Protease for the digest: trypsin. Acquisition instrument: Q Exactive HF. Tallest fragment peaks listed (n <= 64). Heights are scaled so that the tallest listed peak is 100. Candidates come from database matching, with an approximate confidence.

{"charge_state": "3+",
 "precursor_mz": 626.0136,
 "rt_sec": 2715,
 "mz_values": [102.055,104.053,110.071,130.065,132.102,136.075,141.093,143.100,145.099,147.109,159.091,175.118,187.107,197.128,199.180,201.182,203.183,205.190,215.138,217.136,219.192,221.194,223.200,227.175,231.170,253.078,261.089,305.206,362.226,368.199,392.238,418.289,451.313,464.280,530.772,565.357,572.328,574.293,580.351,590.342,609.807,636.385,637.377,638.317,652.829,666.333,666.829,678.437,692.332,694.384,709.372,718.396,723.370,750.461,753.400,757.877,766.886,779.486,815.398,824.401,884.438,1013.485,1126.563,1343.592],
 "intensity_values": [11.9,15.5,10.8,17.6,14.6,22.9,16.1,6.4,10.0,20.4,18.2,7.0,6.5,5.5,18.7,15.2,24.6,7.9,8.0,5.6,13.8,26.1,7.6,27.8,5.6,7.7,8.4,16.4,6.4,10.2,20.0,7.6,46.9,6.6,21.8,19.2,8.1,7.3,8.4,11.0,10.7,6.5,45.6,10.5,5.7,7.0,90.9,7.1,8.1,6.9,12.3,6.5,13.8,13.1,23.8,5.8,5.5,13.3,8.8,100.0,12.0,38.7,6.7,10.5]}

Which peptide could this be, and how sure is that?
(itraq8)-SPTYMEILGEK(itraq8)
Assignment confidence: 99%

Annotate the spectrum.
102.06 (imm(E)), 104.05 (imm(M)), 136.08 (imm(Y)), 392.24 (b1), 451.31 (y1), 572.33 (b3-H2O), 580.35 (y2), 590.34 (b3), 637.38 (y3), 694.38 (y9++), 750.46 (y4), 753.40 (b4), 884.44 (b5), 1013.49 (b6), 1126.56 (b7)